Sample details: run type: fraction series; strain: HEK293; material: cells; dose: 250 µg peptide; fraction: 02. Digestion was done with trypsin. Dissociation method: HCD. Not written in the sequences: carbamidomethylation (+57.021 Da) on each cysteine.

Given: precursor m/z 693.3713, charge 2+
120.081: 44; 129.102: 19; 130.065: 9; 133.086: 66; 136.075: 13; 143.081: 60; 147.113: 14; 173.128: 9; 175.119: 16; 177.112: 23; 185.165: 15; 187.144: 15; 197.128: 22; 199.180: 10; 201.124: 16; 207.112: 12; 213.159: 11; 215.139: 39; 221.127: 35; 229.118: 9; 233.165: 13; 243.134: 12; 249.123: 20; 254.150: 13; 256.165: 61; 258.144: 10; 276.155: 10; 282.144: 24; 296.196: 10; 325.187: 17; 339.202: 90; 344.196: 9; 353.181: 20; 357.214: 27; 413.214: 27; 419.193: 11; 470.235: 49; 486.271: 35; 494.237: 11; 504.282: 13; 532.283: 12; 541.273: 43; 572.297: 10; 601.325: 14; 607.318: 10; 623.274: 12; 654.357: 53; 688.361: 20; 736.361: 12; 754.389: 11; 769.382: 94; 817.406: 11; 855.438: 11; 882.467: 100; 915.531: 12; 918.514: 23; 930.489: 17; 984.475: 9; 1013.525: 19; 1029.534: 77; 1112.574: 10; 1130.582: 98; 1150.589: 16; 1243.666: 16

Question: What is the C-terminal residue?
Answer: The residue is lysine (K).

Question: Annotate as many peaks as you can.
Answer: y1 (147.11) | y2 (276.16) | y3 (413.21) | y4 (470.24) | y5 (541.27) | y6 (654.36) | y7 (769.38) | y8 (882.47) | y9 (1029.53) | y10 (1130.58) | y11 (1243.67) | b1 (143.08) | b2 (256.17) | b3 (357.21) | b4 (504.28) | y1-H2O (129.10) | y2-H2O (258.14) | y10-H2O (1112.57) | b3-H2O (339.20) | b4-H2O (486.27) | internal IT-CO (187.14) | internal IT-H2O (197.13) | internal ID-CO (201.12) | internal IT (215.14) | internal TF-CO (221.13) | internal ID (229.12) | internal TF (249.12) | immonium F (120.08)

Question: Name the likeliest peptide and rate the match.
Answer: [Carbamyl]-VITFIDLAGHEK
Estimated confidence: very high
Not ruled out: none